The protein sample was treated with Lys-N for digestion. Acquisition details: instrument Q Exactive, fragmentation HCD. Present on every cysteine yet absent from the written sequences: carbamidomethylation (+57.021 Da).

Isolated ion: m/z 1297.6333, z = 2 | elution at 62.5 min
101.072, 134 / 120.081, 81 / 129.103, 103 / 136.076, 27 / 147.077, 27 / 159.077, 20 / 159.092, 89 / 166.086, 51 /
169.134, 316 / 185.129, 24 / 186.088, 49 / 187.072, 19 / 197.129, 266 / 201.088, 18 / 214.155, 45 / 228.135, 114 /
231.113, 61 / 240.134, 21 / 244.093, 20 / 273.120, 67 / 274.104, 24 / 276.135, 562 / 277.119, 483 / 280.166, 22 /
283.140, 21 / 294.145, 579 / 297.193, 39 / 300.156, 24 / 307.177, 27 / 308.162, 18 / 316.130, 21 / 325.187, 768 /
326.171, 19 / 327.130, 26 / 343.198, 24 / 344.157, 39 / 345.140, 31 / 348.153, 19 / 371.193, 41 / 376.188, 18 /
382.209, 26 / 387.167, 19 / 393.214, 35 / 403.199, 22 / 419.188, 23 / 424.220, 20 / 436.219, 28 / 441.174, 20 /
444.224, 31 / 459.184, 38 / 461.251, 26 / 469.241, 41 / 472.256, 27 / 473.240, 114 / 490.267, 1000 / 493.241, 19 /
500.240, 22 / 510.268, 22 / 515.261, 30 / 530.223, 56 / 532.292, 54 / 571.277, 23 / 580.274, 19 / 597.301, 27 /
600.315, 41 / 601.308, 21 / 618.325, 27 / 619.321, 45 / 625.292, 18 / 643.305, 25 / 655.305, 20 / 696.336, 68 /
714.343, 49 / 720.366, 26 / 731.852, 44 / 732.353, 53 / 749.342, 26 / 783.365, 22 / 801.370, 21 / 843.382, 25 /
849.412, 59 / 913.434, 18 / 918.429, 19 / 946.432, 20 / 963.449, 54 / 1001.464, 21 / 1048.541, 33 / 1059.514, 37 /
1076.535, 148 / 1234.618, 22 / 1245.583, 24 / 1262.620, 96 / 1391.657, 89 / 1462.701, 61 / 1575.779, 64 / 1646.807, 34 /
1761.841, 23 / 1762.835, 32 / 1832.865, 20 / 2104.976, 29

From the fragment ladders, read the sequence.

The precursor has m/z 1297.6333 and charge 2+, which gives a neutral mass of 2593.252 Da.

y series read C-terminus first; origin at water plus a proton (19.018):
y1 166.086: +147.068 = F
y2 294.145: +128.059 = Q
y3 393.214: +99.069 = V
y4 490.267: +97.053 = P
y5 618.325: +128.058 = Q
From the final y ion to the whole peptide (MH+): 1975.93 = a gap (residues unknown)

From the N-terminus, the b series, with one proton (1.007) as its origin:
b? 461.251: +460.244 = a gap (residues unknown)
b? 532.292: +71.041 = A
b? 619.321: +87.029 = S
b? 720.366: +101.045 = T
b? 849.412: +129.046 = E
b? 963.449: +114.037 = N
b? 1076.535: +113.086 = L/I
b? 1262.620: +186.085 = W
b? 1391.657: +129.037 = E
b? 1462.701: +71.044 = A
b? 1575.779: +113.078 = L/I
b? 1646.807: +71.028 = A
b? 1761.841: +115.034 = D
b? 1832.865: +71.024 = A
b? 2104.976: +272.111 = a gap (residues unknown)

From b 1832.865, y 618.325 and the neutral mass: 144.08 = a gap (residues unknown)

Combined: <gap 460.244>ASTENLWEALADA<gap 144.08>QPVQF. These steps give only the mass of each gap. L = Leu or Ile.

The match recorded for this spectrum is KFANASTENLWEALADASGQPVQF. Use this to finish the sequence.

KFAN weighs 460.243, for the gap of 460.244.
SG weighs 144.053, for the gap of 144.08.
The peptide's calculated mass is 2593.245 Da.

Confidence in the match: 0.99
Annotation: 101.072 = imm(Q); 120.081 = imm(F); 159.077 = internal AS; 159.092 = imm(W); 166.086 = y1; 169.134 = internal PV-CO; 185.129 = internal AL; 186.088 = internal AN; 187.072 = internal AD; 197.129 = internal PV; 201.088 = internal EA; 228.135 = internal NL; 244.093 = internal EN; 273.120 = internal NAS; 274.104 = internal DAS; 276.135 = y2-H2O; 277.119 = y2-NH3; 283.140 = internal GQP; 294.145 = y2; 300.156 = internal LAD; 316.130 = internal WE; 325.187 = internal QPV; 327.130 = internal TEN-H2O; 344.157 = internal ANAS; 345.140 = internal TEN; 371.193 = internal ALAD; 376.188 = y3-NH3; 382.209 = internal GQPV; 387.167 = internal WEA; 393.214 = y3; 444.224 = b4-NH3; 461.251 = b4; 472.256 = y4-H2O; 473.240 = y4-NH3; 490.267 = y4; 515.261 = b5-NH3; 532.292 = b5; 601.308 = b6-H2O; 618.325 = y5; 619.321 = b6; 696.336 = b12++; 720.366 = b7; 731.852 = b13++; 732.353 = b13++ M+1; 849.412 = b8; 946.432 = b9-NH3; 963.449 = b9; 1001.464 = y10-H2O; 1048.541 = a10; 1059.514 = b10-NH3; 1076.535 = b10; 1234.618 = a11; 1245.583 = b11-NH3; 1262.620 = b11; 1391.657 = b12; 1462.701 = b13; 1575.779 = b14; 1646.807 = b15; 1761.841 = b16; 1762.835 = b16 M+1; 1832.865 = b17; 2104.976 = b20